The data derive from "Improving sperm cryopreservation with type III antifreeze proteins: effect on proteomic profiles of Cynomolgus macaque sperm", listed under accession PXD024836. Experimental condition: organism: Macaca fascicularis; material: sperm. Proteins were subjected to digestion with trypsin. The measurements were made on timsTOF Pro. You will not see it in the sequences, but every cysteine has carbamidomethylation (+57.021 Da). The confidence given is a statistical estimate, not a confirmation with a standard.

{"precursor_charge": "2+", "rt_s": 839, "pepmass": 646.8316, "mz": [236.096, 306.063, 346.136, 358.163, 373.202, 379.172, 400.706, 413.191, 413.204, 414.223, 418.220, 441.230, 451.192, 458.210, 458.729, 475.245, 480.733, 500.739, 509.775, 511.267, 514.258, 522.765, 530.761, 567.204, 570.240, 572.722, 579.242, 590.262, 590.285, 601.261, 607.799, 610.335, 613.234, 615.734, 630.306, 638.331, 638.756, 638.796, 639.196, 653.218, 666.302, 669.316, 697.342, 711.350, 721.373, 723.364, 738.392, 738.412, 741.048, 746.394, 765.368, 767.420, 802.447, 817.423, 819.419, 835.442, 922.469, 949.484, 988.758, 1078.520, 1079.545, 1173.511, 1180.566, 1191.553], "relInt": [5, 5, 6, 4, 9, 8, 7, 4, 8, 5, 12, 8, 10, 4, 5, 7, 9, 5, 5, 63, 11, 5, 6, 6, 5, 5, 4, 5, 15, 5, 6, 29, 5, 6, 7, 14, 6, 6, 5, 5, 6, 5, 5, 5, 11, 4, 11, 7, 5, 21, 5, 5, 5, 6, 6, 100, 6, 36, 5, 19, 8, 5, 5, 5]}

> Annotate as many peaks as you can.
{"y7": 835.442, "y4": 511.267, "y8": 949.484, "y5": 610.335, "y9": 1078.520, "y10²⁺": 590.285, "y7²⁺": 418.220, "y6": 738.392, "y8²⁺": 475.245, "y9-H2O²⁺": 530.761, "b6-NH3": 666.302, "b7-NH3": 765.368}

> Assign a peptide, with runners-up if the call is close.
LTENPQVAQHR
Match probability: 0.99

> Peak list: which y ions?
y4, y5, y6, y7, y8, y9 and y10.

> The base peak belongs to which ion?
You are looking at y7 at m/z 835.442, which corresponds to the last 7 residues (PQVAQHR), charge 1+.